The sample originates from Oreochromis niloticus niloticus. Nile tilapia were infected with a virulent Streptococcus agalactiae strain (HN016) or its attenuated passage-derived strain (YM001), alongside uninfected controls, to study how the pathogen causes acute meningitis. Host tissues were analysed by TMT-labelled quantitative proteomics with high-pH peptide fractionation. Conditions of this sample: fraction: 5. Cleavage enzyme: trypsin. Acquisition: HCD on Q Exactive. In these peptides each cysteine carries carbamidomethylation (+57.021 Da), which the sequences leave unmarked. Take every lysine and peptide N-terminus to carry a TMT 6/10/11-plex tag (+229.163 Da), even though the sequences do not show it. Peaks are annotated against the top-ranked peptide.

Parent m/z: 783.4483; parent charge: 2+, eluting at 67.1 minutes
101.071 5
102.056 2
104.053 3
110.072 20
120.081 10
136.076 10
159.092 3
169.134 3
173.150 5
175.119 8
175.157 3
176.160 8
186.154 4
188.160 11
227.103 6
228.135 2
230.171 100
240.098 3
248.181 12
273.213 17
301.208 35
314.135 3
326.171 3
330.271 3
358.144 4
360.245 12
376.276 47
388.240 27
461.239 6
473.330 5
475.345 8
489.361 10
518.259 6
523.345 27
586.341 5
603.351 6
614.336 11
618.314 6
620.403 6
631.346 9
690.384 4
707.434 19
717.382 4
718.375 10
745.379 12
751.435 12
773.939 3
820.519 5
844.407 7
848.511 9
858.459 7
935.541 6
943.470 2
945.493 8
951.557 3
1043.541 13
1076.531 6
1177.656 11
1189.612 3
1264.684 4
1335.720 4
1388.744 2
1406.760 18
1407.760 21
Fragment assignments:
102.056	Imm-E
104.053	Imm-M
230.171	tag ion
273.213	a1
301.208	b1
314.135	SPE internal
358.144	PEM internal
360.245	a2
376.276	y1
388.240	b2
489.361	y2
586.341	a4
614.336	b4
620.403	y3
707.434	y4
717.382	a5
745.379	b5
773.939	p-H2O++
820.519	y5
858.459	b6
945.493	b7
951.557	y6
1076.531	b8
1177.656	y8
1189.612	b9
1264.684	y9
Assignment: ASPEMISMLK with an M+1 precursor (good, 90%)
Elemental formula: C63[13C]8H123N13[15N]2O19S2; Theoretical neutral mass: 1563.8770 Da
Further peaks fit a co-eluting peptide: ACGLSPLDFK (2+), giving b2 461.239, b3 518.259, y2 523.345, b4 631.346, b5 718.375, y5 848.511, y6 935.541, b8 1043.541